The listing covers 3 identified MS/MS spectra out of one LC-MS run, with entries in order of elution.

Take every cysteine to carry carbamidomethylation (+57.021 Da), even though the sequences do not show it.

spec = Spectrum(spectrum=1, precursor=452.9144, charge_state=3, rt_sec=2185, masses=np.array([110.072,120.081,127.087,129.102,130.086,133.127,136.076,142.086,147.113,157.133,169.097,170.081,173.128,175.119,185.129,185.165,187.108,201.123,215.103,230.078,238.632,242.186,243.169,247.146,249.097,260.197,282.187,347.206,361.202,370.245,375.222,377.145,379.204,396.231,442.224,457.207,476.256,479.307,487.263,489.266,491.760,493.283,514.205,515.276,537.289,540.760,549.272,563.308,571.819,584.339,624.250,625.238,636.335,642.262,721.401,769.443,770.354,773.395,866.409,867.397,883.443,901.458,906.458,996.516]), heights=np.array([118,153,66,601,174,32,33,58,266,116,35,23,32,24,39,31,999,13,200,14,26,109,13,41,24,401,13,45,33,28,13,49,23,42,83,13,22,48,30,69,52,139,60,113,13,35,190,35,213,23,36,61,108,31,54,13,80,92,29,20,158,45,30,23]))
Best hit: DVLKQHFNDLK, 99%
Modified residues: none
Share of listed intensity explained: 78%
Ion assignments: 147.113: y1 | 260.197: y2 | 375.222: y3 | 489.266: y4 | 636.335: y5 | 773.395: y6 | 901.458: y7 | 515.276: y8 2+ | 571.819: y9 2+ | 215.103: b2 | 584.339: b5 | 721.401: b6 | 361.202: b6 2+ | 491.760: b8 2+ | 549.272: b9 2+ | 129.102: y1-H2O | 130.086: y1-NH3 | 242.186: y2-H2O | 243.169: y2-NH3 | 883.443: y7-H2O | 442.224: y7-H2O 2+ | 563.308: y9-NH3 2+ | 540.760: b9-NH3 2+ | 187.108: a2 | 230.078: int(ND) | 370.245: int(LKQ) | 377.145: int(FND) | 514.205: int(HFND) | 110.072: imm H | 120.081: imm F

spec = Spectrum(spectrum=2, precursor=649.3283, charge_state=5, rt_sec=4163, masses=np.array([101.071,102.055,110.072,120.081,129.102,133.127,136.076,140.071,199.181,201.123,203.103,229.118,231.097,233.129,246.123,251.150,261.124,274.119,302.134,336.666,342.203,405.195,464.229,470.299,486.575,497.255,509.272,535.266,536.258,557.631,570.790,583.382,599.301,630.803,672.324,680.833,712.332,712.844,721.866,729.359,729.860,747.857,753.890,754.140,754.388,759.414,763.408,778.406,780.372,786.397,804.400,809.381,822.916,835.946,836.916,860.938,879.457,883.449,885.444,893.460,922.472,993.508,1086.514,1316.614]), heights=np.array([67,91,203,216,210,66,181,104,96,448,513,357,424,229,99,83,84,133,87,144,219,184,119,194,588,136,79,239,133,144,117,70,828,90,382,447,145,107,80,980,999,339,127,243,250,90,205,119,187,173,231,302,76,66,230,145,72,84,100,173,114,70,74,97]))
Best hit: TEAEQCKNLELKDLLPYGFAIHHAGMTR, 99%
Modified residues: only the fixed ones
Share of listed intensity explained: 71%
Ion assignments: 464.229: y4 | 535.266: y5 | 672.324: y6 | 336.666: y6 2+ | 809.381: y7 | 405.195: y7 2+ | 922.472: y8 | 993.508: y9 | 497.255: y9 2+ | 570.790: y10 2+ | 599.301: y11 2+ | 680.833: y12 2+ | 729.359: y13 2+ | 486.575: y13 3+ | 231.097: b2 | 302.134: b3 | 1316.614: b11 | 780.372: b13 2+ | 836.916: b14 2+ | 893.460: b15 2+ | 203.103: a2 | 201.123: int(DL-CO) | 229.118: int(DL) | 233.129: int(PY-CO) | 251.150: int(IH) | 261.124: int(PY) | 342.203: int(DLL) | 470.299: int(LKDL) | 101.071: imm Q | 102.055: imm E | 110.072: imm H | 120.081: imm F | 136.076: imm Y | 729.860: y13 2+ iso1

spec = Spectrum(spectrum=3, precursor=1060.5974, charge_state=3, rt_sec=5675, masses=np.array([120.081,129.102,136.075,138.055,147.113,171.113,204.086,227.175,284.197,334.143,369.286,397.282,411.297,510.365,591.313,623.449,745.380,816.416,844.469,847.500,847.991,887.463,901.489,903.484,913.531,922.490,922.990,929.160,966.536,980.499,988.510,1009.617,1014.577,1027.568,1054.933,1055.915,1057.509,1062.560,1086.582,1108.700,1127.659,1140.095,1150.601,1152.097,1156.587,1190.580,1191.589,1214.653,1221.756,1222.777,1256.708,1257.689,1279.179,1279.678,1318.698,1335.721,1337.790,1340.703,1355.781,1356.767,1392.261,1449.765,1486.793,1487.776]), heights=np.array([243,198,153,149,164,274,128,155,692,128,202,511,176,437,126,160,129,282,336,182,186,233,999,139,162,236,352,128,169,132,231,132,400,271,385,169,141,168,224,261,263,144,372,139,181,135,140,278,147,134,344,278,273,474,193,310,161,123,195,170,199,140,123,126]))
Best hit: VALLLLEKEVLDKNDMVELLGPRPFAEK, 99%
Modified residues: none
Share of listed intensity explained: 63%
Ion assignments: 147.113: y1 | 591.313: y5 | 844.469: y7 | 901.489: y8 | 1014.577: y9 | 1127.659: y10 | 1256.708: y11 | 1355.781: y12 | 922.490: y16 2+ | 1150.601: y20 2+ | 1214.653: y21 2+ | 1279.179: y22 2+ | 1335.721: y23 2+ | 1392.261: y24 2+ | 1027.568: y27 3+ | 171.113: b2 | 284.197: b3 | 397.282: b4 | 510.365: b5 | 623.449: b6 | 1108.700: b10 | 847.500: b15 2+ | 129.102: y1-H2O | 369.286: a4 | 1054.933: parent-NH3 3+ | 227.175: int(LL) | 411.297: int(ALLL) | 120.081: imm F | 922.990: y16 2+ iso1 | 1279.678: y22 2+ iso1

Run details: Sample source (organism): Homo sapiens. The sample: extract: whole proteome; method: triplex SILAC (light/medium/heavy), basic reversed-phase fractionation, Q Exactive; silac mix: light lenalidomide 1 uM, medium lenalidomide 10 uM, heavy DMSO; fraction: 04. Proteolytic enzyme: trypsin. Precursor fragmentation: HCD.